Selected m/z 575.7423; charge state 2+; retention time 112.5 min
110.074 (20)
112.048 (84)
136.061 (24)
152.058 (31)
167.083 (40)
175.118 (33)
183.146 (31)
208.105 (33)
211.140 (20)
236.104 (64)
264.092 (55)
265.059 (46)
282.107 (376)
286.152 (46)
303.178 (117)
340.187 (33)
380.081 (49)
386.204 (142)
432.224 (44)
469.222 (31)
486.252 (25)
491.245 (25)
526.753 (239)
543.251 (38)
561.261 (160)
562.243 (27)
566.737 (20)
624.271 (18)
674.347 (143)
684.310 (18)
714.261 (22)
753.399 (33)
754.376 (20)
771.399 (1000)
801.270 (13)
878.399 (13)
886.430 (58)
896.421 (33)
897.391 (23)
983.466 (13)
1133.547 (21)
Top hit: S[Phospho]PDPLEEQR
Conf.: secure, 99%
Mods: phosphorylation on S1
Monoisotopic mass: 1149.4703 Da
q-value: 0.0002
Peak labels:
* 167.08 = b2-H3PO4+
* 175.12 = y1+
* 265.06 = b2+
* 282.11 = b3-H3PO4+
* 286.15 = y2-NH3+
* 303.18 = y2+
* 340.19 = int. PLE
* 380.08 = b3+
* 386.20 = y6++
* 432.22 = y3+
* 526.75 = parent-H3PO4++
* 543.25 = y4-H2O+
* 561.26 = y4+
* 566.74 = parent-H2O++
* 674.35 = y5+
* 753.40 = y6-H2O+
* 754.38 = y6-NH3+
* 771.40 = y6+
* 878.40 = b8-H3PO4+
* 886.43 = y7+
* 983.47 = y8+

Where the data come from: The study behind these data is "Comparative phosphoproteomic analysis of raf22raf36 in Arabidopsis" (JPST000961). organism=Arabidopsis thaliana. Phosphopeptide-enriched protein digests from Arabidopsis plants analysed by LC-MS/MS on a TripleTOF 5600. The peptides come from proteins digested with trypsin. Spectra were acquired on TripleTOF 5600.